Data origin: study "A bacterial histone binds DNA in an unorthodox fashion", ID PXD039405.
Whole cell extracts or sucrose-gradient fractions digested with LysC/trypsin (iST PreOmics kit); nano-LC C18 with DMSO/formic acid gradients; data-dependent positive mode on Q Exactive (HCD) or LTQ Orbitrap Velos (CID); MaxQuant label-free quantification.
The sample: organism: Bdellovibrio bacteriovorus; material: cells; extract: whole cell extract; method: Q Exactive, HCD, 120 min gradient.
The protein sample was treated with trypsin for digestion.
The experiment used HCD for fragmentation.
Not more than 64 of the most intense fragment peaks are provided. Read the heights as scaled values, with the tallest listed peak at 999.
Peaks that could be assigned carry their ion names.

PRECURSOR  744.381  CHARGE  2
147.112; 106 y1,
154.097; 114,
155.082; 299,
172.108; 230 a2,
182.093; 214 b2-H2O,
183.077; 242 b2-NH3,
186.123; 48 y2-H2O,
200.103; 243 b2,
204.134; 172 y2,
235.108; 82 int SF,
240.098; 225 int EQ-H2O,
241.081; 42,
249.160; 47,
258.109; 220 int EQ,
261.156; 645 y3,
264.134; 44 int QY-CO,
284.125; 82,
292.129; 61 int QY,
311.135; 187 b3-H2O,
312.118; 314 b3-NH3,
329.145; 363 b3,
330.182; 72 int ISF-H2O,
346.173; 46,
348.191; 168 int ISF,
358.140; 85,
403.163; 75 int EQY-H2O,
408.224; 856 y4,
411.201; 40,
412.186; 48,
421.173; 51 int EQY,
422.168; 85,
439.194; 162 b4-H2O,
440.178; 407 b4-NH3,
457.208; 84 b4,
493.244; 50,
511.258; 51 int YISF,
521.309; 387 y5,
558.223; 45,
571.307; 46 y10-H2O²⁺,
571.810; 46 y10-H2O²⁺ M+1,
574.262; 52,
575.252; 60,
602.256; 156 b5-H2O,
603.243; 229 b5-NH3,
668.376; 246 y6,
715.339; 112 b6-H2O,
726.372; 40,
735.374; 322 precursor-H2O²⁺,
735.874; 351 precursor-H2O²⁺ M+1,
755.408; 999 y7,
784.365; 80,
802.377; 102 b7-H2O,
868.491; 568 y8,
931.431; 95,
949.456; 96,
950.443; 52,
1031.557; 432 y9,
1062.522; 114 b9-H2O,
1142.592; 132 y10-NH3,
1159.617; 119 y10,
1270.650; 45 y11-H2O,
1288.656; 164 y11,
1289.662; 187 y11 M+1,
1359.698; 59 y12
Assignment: QAEQYISFLFGGK (99%)
Modifications: none | Monoisotopic mass: 1486.7456 Da | Cleavages seen: 12 of 12 | From protein: Acetyl-CoA carboxylase biotin carboxyl carrier protein subunit (AZI86_06350, A0A150WQA4) | Location: 46-58 | Species: Bdellovibrio bacteriovorus | Neutral mass: 1486.747 Da | Order taken from the database: none